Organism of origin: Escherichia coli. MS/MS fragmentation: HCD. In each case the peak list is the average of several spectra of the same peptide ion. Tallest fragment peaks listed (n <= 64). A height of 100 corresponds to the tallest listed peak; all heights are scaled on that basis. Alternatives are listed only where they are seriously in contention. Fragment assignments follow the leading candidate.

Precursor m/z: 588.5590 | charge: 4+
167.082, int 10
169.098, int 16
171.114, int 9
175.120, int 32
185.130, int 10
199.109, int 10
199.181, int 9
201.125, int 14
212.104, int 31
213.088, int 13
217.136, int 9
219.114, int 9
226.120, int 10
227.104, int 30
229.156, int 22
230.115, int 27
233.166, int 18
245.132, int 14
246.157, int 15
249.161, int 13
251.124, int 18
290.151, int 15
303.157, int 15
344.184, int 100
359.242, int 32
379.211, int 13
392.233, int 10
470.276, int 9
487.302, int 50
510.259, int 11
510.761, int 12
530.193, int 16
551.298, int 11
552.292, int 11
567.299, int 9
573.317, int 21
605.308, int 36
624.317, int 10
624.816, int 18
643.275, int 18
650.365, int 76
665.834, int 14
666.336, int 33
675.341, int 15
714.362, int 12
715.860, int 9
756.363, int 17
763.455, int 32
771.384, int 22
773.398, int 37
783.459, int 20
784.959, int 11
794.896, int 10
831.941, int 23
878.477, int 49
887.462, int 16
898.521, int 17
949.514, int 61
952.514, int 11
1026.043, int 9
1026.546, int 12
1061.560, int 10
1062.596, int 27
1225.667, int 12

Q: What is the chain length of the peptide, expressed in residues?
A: The peptide has 21 residues.

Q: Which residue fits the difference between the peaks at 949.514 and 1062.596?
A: The distance between the peaks is 113.082, which fits the residue mass of leucine or isoleucine (L/I), 113.084.

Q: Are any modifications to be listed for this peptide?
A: No, nothing to report.

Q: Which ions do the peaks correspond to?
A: y1 (175.120), internal LA (185.130), b3-H2O (212.104), internal AF (219.114), b3 (230.115), y2 (246.157), internal AAF (290.151), y3 (359.242), internal IQH (379.211), y4-NH3 (470.276), y4 (487.302), y5 (650.365), y6 (763.455), b15²⁺ (794.896), y14²⁺ (831.941), y7 (878.477), y15-NH3²⁺ (887.462), y8 (949.514), y16²⁺ (952.514), y17²⁺ (1026.043), y17²⁺ isotope (1026.546), y18²⁺ (1061.560), y9 (1062.596), y10 (1225.667)

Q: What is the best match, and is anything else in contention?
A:
  ASAAFIQHGDKYLADIYQLAR (near certain)

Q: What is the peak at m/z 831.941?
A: At m/z 831.941 the ion is y14²⁺, which denotes the last 14 residues (HGDKYLADIYQLAR), charge 2+.

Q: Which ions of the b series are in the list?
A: b3 and b15.